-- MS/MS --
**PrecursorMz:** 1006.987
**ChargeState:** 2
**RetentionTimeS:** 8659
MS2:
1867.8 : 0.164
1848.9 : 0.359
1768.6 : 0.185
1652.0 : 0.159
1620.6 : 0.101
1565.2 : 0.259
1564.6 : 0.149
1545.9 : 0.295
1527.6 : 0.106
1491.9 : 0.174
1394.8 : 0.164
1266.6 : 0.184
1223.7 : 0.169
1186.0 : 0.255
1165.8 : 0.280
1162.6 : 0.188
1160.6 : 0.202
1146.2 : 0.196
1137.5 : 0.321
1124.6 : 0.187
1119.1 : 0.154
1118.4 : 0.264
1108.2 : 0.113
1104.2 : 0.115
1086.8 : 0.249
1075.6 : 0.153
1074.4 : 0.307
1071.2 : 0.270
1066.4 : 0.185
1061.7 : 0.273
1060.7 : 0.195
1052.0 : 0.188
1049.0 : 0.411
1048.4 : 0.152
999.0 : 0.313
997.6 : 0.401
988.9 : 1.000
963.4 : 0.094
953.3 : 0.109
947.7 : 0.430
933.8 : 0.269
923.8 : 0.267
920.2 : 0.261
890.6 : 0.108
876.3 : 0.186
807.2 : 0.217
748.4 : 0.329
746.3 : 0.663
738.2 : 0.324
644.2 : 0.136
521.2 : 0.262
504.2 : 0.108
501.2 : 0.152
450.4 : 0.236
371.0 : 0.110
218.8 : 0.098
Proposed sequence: EYNDPGNYLAGANIAGFVK, 0.99
Modifications: none
Monoisotopic mass: 2011.9640 Da
Matched intensity: 37%
Bond coverage: 10 of 18
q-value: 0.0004
Source protein: Glutamate dehydrogenase (dsmv_0013, S7U0S1)
Stretches of unproven order: E1-D4, G6-N7, G11-A12, N13-I14, F17-K19
Identified fragments: 450.4 y4; 504.2 b4-H2O; 521.2 y5; 746.3 y15(2+); 748.4 y7; 876.3 y9; 947.7 y10; 953.3 b8; 997.6 prec-H2O(2+); 1048.4 b9-H2O; 1060.7 y11; 1066.4 b9; 1137.5 b10; 1223.7 y12; 1394.8 y14; 1491.9 y15; 1545.9 b15-H2O; 1620.6 b16; 1848.9 b18-H2O

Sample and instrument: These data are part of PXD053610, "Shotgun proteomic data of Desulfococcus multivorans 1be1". Organism(s): Desulfococcus multivorans DSM 2059. Recorded for this sample: strain: 1be1 (DSM 2059); material: cells; extract: whole-cell lysate, tryptic digest (soluble proteins, shotgun). Proteins were digested with trypsin. Acquisition was done on Bruker Daltonics amaZon series. Fragments were measured at unit resolution, so match them within 0.5 m/z.